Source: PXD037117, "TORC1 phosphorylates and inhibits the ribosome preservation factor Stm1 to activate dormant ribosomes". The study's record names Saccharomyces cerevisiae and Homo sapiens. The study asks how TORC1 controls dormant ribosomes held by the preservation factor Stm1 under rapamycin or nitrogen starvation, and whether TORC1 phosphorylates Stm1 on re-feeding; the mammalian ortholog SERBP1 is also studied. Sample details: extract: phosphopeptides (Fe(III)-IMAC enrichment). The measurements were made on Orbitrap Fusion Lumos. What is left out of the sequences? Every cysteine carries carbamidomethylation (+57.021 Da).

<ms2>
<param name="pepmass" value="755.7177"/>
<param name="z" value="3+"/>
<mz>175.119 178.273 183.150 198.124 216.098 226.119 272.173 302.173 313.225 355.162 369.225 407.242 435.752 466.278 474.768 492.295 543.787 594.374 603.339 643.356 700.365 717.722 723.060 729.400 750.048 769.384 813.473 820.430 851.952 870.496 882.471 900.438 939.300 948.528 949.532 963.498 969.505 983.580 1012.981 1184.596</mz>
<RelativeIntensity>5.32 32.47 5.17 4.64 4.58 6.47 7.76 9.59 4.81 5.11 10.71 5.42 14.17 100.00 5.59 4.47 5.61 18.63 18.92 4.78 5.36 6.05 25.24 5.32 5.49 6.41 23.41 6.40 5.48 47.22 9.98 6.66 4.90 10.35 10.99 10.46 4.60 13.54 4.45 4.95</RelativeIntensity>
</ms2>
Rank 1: KLASQGDS(ph)ISSQLGPIHPPPR (confidence 85%); alternatively KLASQGDSIS(ph)SQLGPIHPPPR (confidence 5%)
PTMs: phosphorylation on S8 | Formula: C95H158N29O33P | Intensity explained: 73%
Fragment ions for the first candidate:
m/z 175.119: y1
m/z 216.098: int(SQ)
m/z 272.173: y2
m/z 302.173: y5^2
m/z 313.225: b3
m/z 369.225: y3
m/z 407.242: y7^2
m/z 435.752: y8^2
m/z 466.278: y4
m/z 492.295: y9^2
m/z 603.339: y5
m/z 643.356: y12^2
m/z 700.365: b7
m/z 723.060: p-H3PO4^3
m/z 750.048: p-NH3^3
m/z 769.384: b8-H3PO4
m/z 813.473: y7
m/z 820.430: y16-H3PO4^2
m/z 870.496: y8
m/z 882.471: b9-H3PO4
m/z 900.438: b17^2
m/z 963.498: y19-H3PO4^2
m/z 969.505: b10-H3PO4
m/z 983.580: y9
m/z 1184.596: b12-H3PO4